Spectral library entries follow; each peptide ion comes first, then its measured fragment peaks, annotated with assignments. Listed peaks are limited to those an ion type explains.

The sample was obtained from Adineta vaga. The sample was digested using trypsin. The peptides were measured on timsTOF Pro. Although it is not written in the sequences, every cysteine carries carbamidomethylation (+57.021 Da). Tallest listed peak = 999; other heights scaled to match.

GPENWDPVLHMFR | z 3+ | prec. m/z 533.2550
BEGIN PEAKS
322.187 : 104 [y(2)]
352.190 : 85 [y(5)^2+]
416.157 : 101 [int NWD]
447.272 : 105 [int PVLH]
453.228 : 568 [y(3)]
573.270 : 91 [b(10)^2+]
590.287 : 999 [y(4)]
703.370 : 911 [y(5)]
713.844 : 213 [y(11)-NH3^2+]
802.442 : 381 [y(6)]
895.384 : 94 [b(8)]
899.496 : 444 [y(7)]
1014.523 : 893 [y(8)]
END PEAKS
How sure: 0.99

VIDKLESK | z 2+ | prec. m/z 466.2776
BEGIN PEAKS
234.147 : 31 [y(2)]
244.130 : 38 [int DK]
345.181 : 67 [y(3)-H2O]
357.217 : 39 [int IDK]
363.190 : 86 [y(3)]
371.229 : 23 [int KLE]
458.261 : 50 [y(4)-H2O]
476.274 : 204 [y(4)]
486.256 : 134 [int DKLE]
569.365 : 66 [b(5)]
604.367 : 262 [y(5)]
698.410 : 65 [b(6)]
701.381 : 173 [y(6)-H2O]
719.394 : 999 [y(6)]
814.466 : 56 [y(7)-H2O]
832.480 : 586 [y(7)]
END PEAKS
How sure: 0.99

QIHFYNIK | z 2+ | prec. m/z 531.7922
BEGIN PEAKS
260.198 : 86 [y(2)]
361.198 : 123 [b(3)-H2O]
362.182 : 187 [b(3)-NH3]
379.212 : 212 [b(3)]
425.185 : 95 [int FYN]
508.272 : 120 [b(4)-H2O]
509.250 : 276 [b(4)-NH3]
522.790 : 247 [precursor-H2O^2+]
523.273 : 92 [precursor-NH3^2+]
523.778 : 116 [precursor-NH3^2+ iso1]
526.278 : 114 [b(4)]
537.304 : 426 [y(4)]
562.245 : 205 [int HFYN]
671.330 : 137 [b(5)-H2O]
672.309 : 100 [b(5)-NH3]
684.373 : 574 [y(5)]
785.373 : 514 [b(6)-H2O]
786.359 : 350 [b(6)-NH3]
821.432 : 999 [y(6)]
899.446 : 66 [b(7)-NH3]
END PEAKS
How sure: 0.99

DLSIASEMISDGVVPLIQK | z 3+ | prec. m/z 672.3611
BEGIN PEAKS
229.119 : 25 [b(2)]
275.172 : 34 [y(2)]
288.118 : 34 [int ASE]
298.142 : 49 [b(3)-H2O]
316.155 : 122 [b(3)]
348.121 : 30 [int SEM]
411.222 : 27 [b(4)-H2O]
419.162 : 42 [int ASEM]
500.271 : 63 [b(5)]
501.339 : 59 [y(4)]
598.393 : 999 [y(5)]
697.462 : 470 [y(6)]
698.339 : 142 [b(7)-H2O]
796.528 : 99 [y(7)]
819.392 : 56 [a(8)]
829.375 : 76 [b(8)-H2O]
847.395 : 55 [b(8)]
853.552 : 199 [y(8)]
960.465 : 68 [b(9)]
968.580 : 155 [y(9)]
1037.592 : 47 [y(10)-H2O]
1055.606 : 261 [y(10)]
1168.698 : 57 [y(11)]
END PEAKS
How sure: 0.99

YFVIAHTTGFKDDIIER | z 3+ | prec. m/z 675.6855
BEGIN PEAKS
283.144 : 268 [a(2)]
286.156 : 89 [y(2)-H2O]
311.139 : 151 [b(2)]
410.210 : 95 [b(3)]
417.245 : 70 [y(3)]
645.354 : 78 [y(5)]
760.389 : 238 [y(6)]
888.467 : 130 [y(7)]
1092.568 : 106 [y(9)]
1193.617 : 110 [y(10)]
1294.670 : 249 [y(11)]
1431.724 : 415 [y(12)]
1484.745 : 81 [y(13)-H2O]
1502.767 : 471 [y(13)]
1615.848 : 755 [y(14)]
1714.920 : 999 [y(15)]
1861.984 : 351 [y(16)]
END PEAKS
How sure: 0.99